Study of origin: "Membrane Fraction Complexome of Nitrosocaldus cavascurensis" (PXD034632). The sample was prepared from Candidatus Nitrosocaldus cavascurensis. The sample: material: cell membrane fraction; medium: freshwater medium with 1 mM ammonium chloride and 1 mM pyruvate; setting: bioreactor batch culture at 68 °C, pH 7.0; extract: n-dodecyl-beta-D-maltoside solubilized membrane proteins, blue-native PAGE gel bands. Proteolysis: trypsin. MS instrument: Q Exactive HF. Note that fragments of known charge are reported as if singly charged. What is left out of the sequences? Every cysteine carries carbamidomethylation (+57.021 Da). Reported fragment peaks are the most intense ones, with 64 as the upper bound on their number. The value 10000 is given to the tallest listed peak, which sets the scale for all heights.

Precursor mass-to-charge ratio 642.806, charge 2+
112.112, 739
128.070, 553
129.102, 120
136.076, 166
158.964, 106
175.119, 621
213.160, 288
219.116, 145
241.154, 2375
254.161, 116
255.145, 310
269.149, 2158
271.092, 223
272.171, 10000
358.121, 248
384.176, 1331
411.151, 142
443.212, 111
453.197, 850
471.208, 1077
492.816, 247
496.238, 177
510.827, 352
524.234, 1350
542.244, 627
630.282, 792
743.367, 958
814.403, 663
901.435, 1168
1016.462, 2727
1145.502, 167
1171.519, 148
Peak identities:
175.119 → y1 +R
272.171 → y2 +P
630.282 → y5 +NED
743.367 → y6 +L
814.403 → y7 +A
901.435 → y8 +S
1016.462 → y9 +D
1145.502 → y10 +E
269.149 → b2 +(+26)-IE
384.176 → b3 +D
471.208 → b4 +S
542.244 → b5 +A
254.161 → y2-H2O
255.145 → y2-NH3
453.197 → b4-H2O
524.234 → b5-H2O
112.112 → a1
241.154 → a2
443.212 → a4
Best candidate: (+26)-IEDSALNEDPR
Reliability: 0.90
Close rivals: -
PTMs: an acetaldehyde adduct on the N-terminus
Bond coverage: 8 of 10
Species: Candidatus Nitrosocaldus
Order not fixed by the main ion series: N7-D9